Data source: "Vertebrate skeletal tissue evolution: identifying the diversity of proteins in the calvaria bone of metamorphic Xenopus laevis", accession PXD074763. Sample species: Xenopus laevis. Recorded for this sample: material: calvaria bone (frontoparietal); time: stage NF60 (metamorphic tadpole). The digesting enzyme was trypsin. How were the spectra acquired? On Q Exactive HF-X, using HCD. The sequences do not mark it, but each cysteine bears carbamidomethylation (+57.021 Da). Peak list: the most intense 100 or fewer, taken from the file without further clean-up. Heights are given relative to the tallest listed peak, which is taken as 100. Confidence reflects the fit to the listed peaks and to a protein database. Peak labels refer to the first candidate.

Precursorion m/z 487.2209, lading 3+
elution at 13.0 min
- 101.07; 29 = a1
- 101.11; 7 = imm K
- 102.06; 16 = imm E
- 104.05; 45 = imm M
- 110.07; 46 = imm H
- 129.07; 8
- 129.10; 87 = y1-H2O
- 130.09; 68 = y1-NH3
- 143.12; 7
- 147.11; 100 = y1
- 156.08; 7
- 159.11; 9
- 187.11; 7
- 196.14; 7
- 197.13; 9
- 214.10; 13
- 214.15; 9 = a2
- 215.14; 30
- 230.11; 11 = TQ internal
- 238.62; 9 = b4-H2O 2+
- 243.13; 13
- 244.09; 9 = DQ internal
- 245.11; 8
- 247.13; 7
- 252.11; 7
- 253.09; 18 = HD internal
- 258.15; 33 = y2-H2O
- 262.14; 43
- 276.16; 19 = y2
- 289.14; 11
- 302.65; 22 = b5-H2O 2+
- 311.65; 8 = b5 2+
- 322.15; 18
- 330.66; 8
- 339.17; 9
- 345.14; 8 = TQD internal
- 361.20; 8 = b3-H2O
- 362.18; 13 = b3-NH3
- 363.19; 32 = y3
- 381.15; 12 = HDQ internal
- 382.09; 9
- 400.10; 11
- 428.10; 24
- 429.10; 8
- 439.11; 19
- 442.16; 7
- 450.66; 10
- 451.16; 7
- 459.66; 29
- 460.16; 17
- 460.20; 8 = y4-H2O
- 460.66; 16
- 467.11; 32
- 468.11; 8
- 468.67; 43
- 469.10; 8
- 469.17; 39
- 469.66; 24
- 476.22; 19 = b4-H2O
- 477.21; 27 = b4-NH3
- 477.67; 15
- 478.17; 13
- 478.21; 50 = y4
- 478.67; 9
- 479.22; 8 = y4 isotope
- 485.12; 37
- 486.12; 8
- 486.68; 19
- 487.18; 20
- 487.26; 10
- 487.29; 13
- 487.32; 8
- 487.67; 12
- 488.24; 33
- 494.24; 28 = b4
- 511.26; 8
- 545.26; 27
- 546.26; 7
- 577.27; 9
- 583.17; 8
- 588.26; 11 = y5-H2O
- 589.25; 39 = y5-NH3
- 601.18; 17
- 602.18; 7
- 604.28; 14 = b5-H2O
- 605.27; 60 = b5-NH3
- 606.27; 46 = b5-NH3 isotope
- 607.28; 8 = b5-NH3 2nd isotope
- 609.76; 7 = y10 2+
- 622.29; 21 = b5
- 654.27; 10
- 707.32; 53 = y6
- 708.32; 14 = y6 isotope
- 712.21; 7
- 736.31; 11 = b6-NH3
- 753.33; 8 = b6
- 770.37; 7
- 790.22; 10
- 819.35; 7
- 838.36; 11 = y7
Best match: QIHDQMTQDSEK
Conf.: secure, 99%
Alternative assignments: nothing close
PTMs: none
Formula: C58H94N18O24S
Calculated monoisotopic mass: 1458.6409 Da
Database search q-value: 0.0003
Residues whose order the peaks leave open: Q1-I2, H3-D4, T7-Q8